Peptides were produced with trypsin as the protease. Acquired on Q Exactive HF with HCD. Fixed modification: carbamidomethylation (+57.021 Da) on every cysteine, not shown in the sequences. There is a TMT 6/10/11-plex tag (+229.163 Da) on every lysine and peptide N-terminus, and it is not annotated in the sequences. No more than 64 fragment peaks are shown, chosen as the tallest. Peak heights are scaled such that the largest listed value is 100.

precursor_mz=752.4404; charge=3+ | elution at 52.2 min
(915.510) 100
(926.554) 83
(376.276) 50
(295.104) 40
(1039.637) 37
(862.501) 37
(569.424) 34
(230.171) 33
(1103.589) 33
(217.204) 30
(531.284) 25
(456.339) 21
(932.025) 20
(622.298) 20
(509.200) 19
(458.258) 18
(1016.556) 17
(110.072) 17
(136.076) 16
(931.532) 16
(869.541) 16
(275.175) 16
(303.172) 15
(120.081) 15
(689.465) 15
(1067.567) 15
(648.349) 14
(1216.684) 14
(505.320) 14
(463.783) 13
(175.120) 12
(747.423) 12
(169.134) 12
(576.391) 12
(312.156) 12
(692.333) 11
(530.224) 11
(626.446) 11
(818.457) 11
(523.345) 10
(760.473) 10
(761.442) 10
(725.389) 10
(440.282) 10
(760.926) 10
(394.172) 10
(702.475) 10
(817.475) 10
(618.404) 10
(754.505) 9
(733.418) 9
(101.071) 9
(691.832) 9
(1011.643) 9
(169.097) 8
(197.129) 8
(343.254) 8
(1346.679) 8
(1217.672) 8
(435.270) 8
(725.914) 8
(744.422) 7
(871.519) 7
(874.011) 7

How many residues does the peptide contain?
19 residues in total.

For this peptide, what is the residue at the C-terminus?
Arginine, symbol R.

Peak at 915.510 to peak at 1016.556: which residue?
Gap: 101.046 | Match: threonine (T) | Residue mass: 101.048

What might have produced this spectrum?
{"LIIGQN[Deamidated]GILSTPAVSCIIR": "near certain, 99%"}

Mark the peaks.
imm(Q) = 101.071; y1 = 175.120; intact tag = 230.171; b1 = 343.254; b2 = 456.339; y8²⁺ = 458.258; b3 = 569.424; b4 = 626.446; y5 = 648.349; y6 = 747.423; b5 = 754.505; y7 = 818.457; y8 = 915.510; b7 = 926.554; a8 = 1011.643; y9 = 1016.556; b8 = 1039.637; y10 = 1103.589; y11 = 1216.684

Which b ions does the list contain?
b1, b2, b3, b4, b5, b7 and b8.

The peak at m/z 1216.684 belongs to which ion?
It is y11 at m/z 1216.684: the last 11 residues (LSTPAVSCIIR), charge 1+.

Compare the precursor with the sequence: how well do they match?
Compared with the calculated m/z (752.4380), the error amounts to +3.2 ppm.